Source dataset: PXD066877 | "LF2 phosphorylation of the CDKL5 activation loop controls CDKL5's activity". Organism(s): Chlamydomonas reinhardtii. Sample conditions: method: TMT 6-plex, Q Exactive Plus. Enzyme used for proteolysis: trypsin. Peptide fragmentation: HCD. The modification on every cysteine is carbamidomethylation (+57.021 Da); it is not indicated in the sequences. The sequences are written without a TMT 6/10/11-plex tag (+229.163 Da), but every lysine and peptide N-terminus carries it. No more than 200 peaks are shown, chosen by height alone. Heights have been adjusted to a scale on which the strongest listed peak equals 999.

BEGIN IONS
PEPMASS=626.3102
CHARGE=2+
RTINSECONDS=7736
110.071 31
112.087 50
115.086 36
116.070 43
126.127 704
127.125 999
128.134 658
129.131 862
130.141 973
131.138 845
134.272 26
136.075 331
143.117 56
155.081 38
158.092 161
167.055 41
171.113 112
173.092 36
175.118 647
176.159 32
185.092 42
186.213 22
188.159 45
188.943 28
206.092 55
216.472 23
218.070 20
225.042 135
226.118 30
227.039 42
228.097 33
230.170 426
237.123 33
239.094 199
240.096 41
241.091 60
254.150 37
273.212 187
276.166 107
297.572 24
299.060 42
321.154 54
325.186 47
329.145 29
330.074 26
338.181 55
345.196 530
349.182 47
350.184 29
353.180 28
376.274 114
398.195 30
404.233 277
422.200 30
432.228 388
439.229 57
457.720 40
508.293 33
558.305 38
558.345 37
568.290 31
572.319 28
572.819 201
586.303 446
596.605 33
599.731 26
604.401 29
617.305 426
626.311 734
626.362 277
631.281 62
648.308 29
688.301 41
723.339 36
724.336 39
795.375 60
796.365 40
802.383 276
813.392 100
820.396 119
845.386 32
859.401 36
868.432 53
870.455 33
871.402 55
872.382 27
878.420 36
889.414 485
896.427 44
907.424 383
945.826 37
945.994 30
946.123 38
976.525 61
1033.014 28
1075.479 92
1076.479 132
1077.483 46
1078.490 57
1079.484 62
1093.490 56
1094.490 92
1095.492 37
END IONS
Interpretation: DSPGP[Oxidation]NTYR
Confidence: 0.75
Not ruled out: something else - 0.25
Precursor neutral mass: 1250.606 Da
What each peak is: 112.087 [R-NH3 immonium], 126.127 [tag reporter], 127.125 [tag reporter], 128.134 [tag reporter], 129.131 [tag reporter], 130.141 [tag reporter], 131.138 [tag reporter], 136.075 [Y immonium], 155.081 [PG internal], 158.092 [y1-NH3], 175.118 [y1], 185.092 [SP internal], 228.097 [P[Oxidation]N internal], 230.170 [cleaved tag], 321.154 [y2-NH3], 329.145 [P[Oxidation]NT internal], 338.181 [y2], 345.196 [b1], 404.233 [a2], 422.200 [y3-NH3], 432.228 [b2], 439.229 [y3], 558.305 [a4], 568.290 [b4-H2O], 586.303 [b4], 617.305 [prec-H2O 2+], 626.311 [prec 2+], 648.308 [y5-H2O], 723.339 [y6], 795.375 [b6-H2O], 796.365 [b6-NH3], 802.383 [y7-H2O], 813.392 [b6], 820.396 [y7], 889.414 [y8-H2O], 896.427 [b7-H2O], 907.424 [y8]